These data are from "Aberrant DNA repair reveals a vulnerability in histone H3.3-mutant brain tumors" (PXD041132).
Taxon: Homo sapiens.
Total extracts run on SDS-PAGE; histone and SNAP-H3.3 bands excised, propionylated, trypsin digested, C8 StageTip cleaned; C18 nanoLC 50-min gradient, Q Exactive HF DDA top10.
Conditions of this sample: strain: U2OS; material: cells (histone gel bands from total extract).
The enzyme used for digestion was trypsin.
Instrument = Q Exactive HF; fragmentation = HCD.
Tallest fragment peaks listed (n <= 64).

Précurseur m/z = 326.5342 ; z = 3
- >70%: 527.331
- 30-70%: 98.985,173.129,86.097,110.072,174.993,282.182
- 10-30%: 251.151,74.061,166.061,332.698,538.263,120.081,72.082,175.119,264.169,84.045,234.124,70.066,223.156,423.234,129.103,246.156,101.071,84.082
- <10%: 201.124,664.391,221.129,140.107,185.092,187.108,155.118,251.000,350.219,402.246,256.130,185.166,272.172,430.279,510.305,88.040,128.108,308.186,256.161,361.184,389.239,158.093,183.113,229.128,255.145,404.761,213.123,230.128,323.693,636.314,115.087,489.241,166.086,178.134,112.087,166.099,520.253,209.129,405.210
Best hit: TVIHPK[+56.0262]AR (prob. 90%)
Calculated mass: 976.5818 Da | Mass error: -1.1 ppm | Organism: Homo sapiens | Neutral mass: 976.581 Da | Residues whose order the peaks leave open: T1-V2
Annotation:
y1	175.119
y2	246.156
y3	430.279
y4	527.331
y4++	264.169
y5	664.391
y5++	332.698
y6++	389.239
b2	201.124
b7++	402.246
y1-NH3	158.093
y2-NH3	229.128
y4-NH3	510.305
b2-H2O	183.113
a1	74.061
a2	173.129
internal IH-CO	223.156
internal IH	251.151
internal PK[+56.0262]	282.182
internal VIH	350.219
imm(P)	70.066
imm(V)	72.082
imm(L/I)	86.097
imm(H)	110.072
imm(R-NH3)	112.087